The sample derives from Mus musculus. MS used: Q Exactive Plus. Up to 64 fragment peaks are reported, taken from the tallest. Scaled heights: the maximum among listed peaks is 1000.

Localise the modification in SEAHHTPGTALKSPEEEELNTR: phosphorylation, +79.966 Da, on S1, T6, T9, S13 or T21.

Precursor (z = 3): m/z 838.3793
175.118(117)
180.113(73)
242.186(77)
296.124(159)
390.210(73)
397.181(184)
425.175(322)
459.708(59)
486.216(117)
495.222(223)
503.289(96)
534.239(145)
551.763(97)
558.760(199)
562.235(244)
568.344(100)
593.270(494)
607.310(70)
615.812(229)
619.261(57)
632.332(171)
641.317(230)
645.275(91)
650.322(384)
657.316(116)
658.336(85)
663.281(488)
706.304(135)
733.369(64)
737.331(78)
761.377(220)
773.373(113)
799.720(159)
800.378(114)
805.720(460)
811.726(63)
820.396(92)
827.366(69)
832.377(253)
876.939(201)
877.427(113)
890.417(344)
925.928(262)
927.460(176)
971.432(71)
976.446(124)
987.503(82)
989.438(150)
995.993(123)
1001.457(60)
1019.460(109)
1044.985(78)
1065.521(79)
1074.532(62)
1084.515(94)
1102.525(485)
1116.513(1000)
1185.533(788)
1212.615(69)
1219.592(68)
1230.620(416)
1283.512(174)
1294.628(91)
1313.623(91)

There is a fit between b12²⁺ at 615.812, b11 at 1102.525 and b12 at 1230.620 and S13, and none between b12²⁺ at 615.812, b11 at 1102.525 and b12 at 1230.620 and T9. Modification at S13 explains b6 at 663.281, b11 at 1102.525 and b12 at 1230.620; modification at T6 does not. Looking at y6 at 761.377, y7 at 890.417 and y9 at 1116.513, the match is with S13, not with T21. The site of modification is S13; the peptide is SEAHHTPGTALKS[Phospho]PEEEELNTR.

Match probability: 0.99
Peak annotations: 175.118 (y1) | 390.210 (y3) | 503.289 (y4) | 632.332 (y5) | 761.377 (y6) | 890.417 (y7) | 1019.460 (y8) | 1116.513 (y9) | 558.760 (y9²⁺) | 1283.512 (y10) | 706.304 (y11²⁺) | 925.928 (y16²⁺) | 976.446 (y17²⁺) | 1044.985 (y18²⁺) | 425.175 (b4) | 562.235 (b5) | 663.281 (b6) | 459.708 (b9²⁺) | 989.438 (b10) | 495.222 (b10²⁺) | 1102.525 (b11) | 551.763 (b11²⁺) | 1230.620 (b12) | 615.812 (b12²⁺) | 1001.457 (y8-H2O) | 1185.533 (y10-H3PO4) | 593.270 (y10-H3PO4²⁺) | 1313.623 (y11-H3PO4) | 657.316 (y11-H3PO4²⁺) | 876.939 (y16-H3PO4²⁺) | 927.460 (y17-H3PO4²⁺) | 995.993 (y18-H3PO4²⁺) | 645.275 (b6-H2O) | 971.432 (b10-H2O) | 486.216 (b10-H2O²⁺) | 1084.515 (b11-H2O) | 1212.615 (b12-H2O) | 650.322 (b13-H3PO4²⁺) | 397.181 (a4) | 534.239 (a5) | 1074.532 (a11) | 805.720 (precursor-H3PO4³⁺) | 832.377 (precursor-H2O³⁺) | 242.186 (internal-LK) | 568.344 (internal-PGTALK) | 877.427 (y16-H3PO4²⁺+i)